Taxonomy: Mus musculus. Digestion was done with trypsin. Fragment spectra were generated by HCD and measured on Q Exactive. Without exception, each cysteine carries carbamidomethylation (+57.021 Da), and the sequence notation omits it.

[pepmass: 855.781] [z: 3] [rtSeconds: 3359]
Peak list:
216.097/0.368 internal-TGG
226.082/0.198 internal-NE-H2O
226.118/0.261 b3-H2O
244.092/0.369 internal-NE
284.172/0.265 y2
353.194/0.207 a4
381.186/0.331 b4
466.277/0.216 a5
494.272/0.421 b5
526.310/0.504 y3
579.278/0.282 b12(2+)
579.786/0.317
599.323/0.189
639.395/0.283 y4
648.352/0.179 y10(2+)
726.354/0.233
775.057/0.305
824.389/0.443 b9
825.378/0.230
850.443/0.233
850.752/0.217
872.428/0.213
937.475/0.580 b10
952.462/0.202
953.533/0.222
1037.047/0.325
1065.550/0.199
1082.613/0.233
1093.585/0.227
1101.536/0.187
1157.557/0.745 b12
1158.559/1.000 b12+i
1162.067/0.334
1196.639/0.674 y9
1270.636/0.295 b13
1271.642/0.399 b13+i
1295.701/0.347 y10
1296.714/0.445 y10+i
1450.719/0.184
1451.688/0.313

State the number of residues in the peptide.
23 residues in total.

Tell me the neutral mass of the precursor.
Computed: 2564.321 Da. Method: (m/z − 1.00728) × 3.

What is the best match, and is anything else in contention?
VGSHITGGDIYGIVNENSLIK(+114.04)HK (confidence 90%)

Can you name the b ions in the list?
b4, b5, b9, b10, b12 and b13.

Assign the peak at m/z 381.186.
That peak, m/z 381.186, is b4: the first 4 residues (VGSH), charge 1+.